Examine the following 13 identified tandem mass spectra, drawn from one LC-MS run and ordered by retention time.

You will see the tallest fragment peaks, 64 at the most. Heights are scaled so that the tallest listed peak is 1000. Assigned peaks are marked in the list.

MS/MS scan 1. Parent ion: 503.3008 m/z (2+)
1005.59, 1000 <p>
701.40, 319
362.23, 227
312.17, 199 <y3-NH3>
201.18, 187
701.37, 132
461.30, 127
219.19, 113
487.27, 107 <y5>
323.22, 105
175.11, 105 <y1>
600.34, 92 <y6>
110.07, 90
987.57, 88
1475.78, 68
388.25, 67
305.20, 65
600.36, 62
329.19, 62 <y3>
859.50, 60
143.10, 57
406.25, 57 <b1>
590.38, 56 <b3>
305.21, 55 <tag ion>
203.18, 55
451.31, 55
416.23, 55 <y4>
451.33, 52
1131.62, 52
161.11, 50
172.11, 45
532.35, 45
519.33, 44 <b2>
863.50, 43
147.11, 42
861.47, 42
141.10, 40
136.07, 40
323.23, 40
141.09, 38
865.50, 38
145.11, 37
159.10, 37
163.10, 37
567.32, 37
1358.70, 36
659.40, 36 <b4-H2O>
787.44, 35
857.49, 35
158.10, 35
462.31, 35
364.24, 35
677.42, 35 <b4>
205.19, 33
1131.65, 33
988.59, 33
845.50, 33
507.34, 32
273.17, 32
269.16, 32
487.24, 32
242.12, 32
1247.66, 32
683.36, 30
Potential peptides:
  [iTRAQ8plex]-TIASPGR (0.90)
Error: -5.1 ppm
Measured neutral mass: 1004.587 Da
Order not fixed by the main ion series: P5-G6

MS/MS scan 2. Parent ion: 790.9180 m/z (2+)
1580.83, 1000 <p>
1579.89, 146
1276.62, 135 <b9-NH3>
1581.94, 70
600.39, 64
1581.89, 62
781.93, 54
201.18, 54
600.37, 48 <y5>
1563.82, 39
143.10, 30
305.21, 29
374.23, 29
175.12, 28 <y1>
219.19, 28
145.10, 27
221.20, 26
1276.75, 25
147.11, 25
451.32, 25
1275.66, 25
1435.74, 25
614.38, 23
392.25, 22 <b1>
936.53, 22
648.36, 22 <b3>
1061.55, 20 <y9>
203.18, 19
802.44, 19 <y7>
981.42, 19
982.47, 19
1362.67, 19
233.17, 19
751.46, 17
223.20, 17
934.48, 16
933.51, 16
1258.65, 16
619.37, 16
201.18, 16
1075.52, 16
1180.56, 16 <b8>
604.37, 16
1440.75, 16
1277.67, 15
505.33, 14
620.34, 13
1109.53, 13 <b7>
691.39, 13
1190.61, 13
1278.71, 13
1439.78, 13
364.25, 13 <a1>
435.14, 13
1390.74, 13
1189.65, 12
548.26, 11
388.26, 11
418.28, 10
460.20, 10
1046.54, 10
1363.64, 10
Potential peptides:
  [iTRAQ8plex]-SQQMSDQALIR (0.90)
Error: -5.1 ppm
Species: Arachis hypogaea
Measured neutral mass: 1579.821 Da
Order not fixed by the main ion series: S5-D6

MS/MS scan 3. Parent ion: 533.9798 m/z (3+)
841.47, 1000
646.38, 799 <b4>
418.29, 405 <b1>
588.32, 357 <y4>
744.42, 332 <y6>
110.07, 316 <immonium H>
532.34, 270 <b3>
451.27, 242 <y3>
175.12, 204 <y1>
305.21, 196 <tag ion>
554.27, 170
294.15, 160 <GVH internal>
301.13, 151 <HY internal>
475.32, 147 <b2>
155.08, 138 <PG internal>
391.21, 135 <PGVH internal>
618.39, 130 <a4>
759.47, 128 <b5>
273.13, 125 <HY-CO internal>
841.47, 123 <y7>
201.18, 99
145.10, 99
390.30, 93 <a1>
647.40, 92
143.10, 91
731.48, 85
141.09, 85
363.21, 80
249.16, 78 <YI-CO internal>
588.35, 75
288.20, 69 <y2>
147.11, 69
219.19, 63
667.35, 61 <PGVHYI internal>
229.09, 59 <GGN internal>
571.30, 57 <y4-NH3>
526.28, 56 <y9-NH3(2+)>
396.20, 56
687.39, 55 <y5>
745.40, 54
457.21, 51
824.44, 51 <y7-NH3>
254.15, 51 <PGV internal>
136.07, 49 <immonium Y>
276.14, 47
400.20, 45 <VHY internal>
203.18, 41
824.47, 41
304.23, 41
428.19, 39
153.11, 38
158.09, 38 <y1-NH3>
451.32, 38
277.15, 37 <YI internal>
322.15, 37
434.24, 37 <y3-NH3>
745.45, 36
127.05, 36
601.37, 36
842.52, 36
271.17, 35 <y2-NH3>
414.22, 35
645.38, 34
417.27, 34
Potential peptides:
  [iTRAQ8plex]-IGGNLPGVHYIR (0.99)
Error: -1.5 ppm
Measured neutral mass: 1598.918 Da
Order not fixed by the main ion series: none

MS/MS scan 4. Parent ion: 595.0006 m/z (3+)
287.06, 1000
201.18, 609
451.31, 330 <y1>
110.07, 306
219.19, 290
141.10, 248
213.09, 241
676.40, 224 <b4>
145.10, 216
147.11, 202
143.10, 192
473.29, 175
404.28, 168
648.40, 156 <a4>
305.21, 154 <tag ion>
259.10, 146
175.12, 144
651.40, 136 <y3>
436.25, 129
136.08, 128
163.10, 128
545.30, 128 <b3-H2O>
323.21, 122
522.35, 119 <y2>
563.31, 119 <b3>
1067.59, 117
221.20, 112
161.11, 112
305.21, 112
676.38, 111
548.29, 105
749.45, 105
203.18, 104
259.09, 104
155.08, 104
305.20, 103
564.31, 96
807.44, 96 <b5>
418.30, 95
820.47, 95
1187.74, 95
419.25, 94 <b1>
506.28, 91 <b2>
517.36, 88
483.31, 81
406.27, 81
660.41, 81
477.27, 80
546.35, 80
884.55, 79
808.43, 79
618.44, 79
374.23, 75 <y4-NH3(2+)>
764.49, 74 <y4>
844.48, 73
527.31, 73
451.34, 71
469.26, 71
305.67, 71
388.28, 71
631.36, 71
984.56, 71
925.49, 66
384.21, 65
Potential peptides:
  [iTRAQ8plex]-NSGLMPDIEAK[iTRAQ8plex] (0.99)
Error: -0.4 ppm
Measured neutral mass: 1781.980 Da
Order not fixed by the main ion series: P6-D7

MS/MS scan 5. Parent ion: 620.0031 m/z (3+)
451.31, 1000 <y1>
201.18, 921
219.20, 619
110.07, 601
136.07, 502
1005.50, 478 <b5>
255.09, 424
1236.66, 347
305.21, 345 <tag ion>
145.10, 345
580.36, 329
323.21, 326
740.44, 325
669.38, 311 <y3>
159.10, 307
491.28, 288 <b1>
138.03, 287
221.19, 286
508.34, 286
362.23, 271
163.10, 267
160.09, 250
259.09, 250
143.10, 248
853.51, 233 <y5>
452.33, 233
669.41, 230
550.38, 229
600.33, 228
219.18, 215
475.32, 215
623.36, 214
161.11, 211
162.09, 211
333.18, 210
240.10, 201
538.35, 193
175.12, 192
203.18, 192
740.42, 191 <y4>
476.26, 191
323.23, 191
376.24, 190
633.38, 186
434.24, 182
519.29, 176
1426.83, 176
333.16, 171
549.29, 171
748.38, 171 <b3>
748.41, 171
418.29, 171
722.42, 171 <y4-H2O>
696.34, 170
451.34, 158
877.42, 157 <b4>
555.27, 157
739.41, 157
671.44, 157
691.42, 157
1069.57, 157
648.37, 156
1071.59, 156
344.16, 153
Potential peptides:
  [iTRAQ8plex]-WEQEQIASMK[iTRAQ8plex] (0.99)
Error: -2.2 ppm
Measured neutral mass: 1856.987 Da
Order not fixed by the main ion series: E2-Q3, S8-M9

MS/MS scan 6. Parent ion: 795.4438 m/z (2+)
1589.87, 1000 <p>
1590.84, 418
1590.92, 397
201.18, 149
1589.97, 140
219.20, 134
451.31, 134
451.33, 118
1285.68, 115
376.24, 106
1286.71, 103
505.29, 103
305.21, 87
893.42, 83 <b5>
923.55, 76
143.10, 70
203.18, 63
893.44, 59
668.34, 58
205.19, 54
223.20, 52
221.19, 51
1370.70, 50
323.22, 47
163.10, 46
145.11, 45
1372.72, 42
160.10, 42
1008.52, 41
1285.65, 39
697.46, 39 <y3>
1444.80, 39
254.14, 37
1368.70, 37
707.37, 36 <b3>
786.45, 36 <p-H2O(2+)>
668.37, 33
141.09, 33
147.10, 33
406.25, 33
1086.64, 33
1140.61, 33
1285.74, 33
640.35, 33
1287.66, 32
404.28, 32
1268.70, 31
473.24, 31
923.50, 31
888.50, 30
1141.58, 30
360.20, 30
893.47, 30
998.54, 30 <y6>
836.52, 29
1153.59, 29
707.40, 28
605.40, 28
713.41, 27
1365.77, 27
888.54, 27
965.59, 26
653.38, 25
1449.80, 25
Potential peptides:
  [iTRAQ8plex]-TWDADFVK[iTRAQ8plex] (0.90)
Error: +1.2 ppm
Measured neutral mass: 1588.873 Da
Order not fixed by the main ion series: T1-W2, A4-D5, F6-K8

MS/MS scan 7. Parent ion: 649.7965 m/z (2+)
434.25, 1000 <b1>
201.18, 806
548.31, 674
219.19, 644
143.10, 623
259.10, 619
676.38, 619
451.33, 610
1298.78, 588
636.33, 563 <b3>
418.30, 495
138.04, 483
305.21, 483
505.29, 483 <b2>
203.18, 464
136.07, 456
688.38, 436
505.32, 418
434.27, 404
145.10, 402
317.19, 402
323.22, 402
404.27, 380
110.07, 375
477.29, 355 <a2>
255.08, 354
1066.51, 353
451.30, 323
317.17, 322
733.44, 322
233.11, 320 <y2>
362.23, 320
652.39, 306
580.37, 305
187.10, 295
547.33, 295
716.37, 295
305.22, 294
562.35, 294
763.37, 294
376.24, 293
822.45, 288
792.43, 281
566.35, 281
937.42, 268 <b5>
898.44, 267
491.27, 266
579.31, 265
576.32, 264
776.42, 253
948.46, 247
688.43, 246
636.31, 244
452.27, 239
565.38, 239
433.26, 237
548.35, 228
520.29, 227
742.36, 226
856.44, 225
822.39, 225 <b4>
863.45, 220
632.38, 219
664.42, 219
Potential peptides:
  [iTRAQ8plex]-EAMWDEDV (0.90)
Error: -1.4 ppm
Measured neutral mass: 1297.578 Da
Order not fixed by the main ion series: D7-V8

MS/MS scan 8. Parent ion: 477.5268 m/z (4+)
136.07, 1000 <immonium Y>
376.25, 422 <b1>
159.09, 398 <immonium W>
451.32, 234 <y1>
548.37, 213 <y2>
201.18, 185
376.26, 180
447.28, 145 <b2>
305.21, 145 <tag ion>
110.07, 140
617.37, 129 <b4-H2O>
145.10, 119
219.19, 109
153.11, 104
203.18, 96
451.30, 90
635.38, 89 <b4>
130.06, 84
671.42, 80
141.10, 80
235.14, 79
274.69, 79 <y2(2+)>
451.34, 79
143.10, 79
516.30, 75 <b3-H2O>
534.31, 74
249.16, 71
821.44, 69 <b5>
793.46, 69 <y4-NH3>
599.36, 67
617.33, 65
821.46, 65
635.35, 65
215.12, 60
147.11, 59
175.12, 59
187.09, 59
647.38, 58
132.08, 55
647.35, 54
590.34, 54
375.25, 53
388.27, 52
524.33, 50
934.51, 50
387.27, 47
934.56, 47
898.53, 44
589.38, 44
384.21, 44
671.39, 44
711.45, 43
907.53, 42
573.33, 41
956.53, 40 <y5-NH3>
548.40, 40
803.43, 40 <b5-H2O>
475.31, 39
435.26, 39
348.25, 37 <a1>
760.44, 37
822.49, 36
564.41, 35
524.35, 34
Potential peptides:
  [iTRAQ8plex]-AASTWLYVYPK[iTRAQ8plex] (0.98)
Error: -1.7 ppm
Measured neutral mass: 1906.078 Da
Order not fixed by the main ion series: S3-T4, L6-Y9

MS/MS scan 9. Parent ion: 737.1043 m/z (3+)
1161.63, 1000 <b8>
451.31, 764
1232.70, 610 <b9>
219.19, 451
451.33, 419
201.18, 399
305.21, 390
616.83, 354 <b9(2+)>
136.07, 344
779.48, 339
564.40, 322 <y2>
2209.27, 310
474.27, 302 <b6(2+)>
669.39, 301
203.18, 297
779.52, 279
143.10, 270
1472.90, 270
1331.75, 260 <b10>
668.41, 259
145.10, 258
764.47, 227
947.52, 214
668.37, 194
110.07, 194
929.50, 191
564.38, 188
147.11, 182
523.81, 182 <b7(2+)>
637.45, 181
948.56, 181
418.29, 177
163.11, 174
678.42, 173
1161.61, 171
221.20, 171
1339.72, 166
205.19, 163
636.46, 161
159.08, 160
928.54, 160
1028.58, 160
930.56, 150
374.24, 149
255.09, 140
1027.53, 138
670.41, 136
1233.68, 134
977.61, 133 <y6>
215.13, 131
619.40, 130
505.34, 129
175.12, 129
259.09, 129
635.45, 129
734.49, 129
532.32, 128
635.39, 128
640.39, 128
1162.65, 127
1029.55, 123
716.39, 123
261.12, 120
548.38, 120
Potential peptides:
  [iTRAQ8plex]-RGINMAVDAVVTNLK[iTRAQ8plex] (0.90)
Error: +1.7 ppm
Measured neutral mass: 2208.291 Da
Order not fixed by the main ion series: R1-A6, V11-N13, L14-K15

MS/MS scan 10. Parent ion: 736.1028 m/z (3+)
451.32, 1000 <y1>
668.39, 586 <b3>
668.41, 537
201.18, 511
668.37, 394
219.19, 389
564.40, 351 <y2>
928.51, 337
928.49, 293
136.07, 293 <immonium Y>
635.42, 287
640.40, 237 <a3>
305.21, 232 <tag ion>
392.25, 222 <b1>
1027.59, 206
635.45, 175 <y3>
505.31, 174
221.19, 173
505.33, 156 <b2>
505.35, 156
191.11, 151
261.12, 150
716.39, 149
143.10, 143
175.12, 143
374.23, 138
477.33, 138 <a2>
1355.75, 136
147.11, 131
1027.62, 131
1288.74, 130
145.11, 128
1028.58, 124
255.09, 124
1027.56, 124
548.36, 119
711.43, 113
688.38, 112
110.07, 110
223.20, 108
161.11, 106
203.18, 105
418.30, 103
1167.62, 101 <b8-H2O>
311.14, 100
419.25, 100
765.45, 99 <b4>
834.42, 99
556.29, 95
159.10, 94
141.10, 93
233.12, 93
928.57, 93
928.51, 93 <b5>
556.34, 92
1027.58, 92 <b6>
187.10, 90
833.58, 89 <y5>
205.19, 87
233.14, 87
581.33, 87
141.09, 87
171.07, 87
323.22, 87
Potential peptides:
  [iTRAQ8plex]-SLYPYVTGTSVVALK[iTRAQ8plex] (0.99)
Error: -0.2 ppm
Species: Arachis hypogaea
Measured neutral mass: 2205.287 Da
Order not fixed by the main ion series: T7-S10

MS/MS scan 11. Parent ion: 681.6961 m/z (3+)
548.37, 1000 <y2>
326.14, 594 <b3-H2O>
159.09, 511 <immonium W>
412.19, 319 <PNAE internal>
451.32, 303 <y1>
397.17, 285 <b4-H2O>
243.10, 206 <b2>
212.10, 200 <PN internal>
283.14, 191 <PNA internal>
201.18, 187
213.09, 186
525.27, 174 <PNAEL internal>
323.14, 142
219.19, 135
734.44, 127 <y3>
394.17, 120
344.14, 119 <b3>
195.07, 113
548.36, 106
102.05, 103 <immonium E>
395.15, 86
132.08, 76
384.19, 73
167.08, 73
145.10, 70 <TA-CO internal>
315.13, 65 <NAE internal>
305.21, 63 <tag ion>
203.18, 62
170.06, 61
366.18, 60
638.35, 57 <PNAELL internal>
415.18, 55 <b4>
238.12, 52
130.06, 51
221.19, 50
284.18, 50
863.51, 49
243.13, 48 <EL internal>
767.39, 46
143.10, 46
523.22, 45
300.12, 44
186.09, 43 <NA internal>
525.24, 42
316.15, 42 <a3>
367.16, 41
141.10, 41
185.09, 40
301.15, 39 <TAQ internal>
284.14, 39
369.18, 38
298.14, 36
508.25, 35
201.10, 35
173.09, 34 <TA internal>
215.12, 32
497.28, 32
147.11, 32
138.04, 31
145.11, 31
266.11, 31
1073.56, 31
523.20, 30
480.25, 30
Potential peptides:
  [Acetyl]-AETAQPNAELLEWPK[iTRAQ8plex] (0.90)
Error: +1.8 ppm
Measured neutral mass: 2042.066 Da
Order not fixed by the main ion series: A1-E2, Q5-E12

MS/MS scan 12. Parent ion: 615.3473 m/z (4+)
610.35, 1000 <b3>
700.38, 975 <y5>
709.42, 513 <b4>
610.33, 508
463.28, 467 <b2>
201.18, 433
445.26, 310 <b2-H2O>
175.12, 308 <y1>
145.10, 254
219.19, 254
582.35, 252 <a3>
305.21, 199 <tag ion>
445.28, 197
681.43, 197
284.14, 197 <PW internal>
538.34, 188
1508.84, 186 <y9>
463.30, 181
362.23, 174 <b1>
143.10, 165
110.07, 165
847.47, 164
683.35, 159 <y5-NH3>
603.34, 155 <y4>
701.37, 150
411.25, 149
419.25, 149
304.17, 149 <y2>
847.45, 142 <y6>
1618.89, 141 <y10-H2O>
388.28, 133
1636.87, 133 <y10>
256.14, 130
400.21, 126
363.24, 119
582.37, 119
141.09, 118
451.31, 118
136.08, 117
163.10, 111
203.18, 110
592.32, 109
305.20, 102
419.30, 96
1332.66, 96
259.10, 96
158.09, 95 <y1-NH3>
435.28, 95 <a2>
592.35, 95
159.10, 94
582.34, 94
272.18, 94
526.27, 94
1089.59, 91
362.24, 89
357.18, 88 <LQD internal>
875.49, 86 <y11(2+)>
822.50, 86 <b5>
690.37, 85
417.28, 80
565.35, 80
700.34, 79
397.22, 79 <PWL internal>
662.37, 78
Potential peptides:
  [iTRAQ8plex]-GTFVLQDNK[iTRAQ8plex]FPWLER (0.99)
Error: -1.2 ppm
Measured neutral mass: 2457.360 Da
Order not fixed by the main ion series: D7-K9, W12-L13

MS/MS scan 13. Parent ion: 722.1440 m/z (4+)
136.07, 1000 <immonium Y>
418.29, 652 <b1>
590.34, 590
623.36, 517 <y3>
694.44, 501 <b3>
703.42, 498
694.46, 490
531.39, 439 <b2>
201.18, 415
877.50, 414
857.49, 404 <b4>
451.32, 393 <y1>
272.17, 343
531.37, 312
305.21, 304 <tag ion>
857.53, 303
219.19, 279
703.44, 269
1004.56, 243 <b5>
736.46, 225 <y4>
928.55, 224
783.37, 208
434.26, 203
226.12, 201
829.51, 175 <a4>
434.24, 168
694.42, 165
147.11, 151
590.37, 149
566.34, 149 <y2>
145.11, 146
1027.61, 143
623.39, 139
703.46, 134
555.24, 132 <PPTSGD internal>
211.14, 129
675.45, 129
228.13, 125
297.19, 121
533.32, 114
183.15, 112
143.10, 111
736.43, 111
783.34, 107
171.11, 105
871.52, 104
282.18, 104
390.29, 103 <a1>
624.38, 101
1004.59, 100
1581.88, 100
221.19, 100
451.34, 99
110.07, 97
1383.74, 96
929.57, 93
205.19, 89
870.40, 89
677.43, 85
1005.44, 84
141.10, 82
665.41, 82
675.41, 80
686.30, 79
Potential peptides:
  [iTRAQ8plex]-LLYYFPPTSGDLDSYIIGDK[iTRAQ8plex] (0.90)
Error: +3.8 ppm
Measured neutral mass: 2884.547 Da
Order not fixed by the main ion series: P6-I16

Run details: Species sampled: Arachis hypogaea. The sample: run type: fraction series; material: shell; extract: high-pH reversed-phase peptide fraction; itraq channels: mixed treatment conditions. Digestion was done with trypsin. Run on TripleTOF 5600.